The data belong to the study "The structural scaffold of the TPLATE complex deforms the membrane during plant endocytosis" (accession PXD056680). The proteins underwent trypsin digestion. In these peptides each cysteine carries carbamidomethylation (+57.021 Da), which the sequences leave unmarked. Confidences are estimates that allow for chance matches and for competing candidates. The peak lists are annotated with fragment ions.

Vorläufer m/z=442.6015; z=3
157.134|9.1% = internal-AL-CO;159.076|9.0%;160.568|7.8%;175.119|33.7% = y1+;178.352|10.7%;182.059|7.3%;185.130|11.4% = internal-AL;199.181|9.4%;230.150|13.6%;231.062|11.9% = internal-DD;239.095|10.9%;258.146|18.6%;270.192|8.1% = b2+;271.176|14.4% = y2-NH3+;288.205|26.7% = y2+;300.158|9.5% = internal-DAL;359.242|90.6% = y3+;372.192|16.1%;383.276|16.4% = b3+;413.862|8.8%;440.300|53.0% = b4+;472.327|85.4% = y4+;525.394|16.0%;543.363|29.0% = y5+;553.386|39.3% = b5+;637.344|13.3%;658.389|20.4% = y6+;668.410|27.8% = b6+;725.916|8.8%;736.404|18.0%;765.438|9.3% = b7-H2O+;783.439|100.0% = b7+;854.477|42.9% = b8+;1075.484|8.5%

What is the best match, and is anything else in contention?
1) RLLGLDDALALR (confidence 0.99)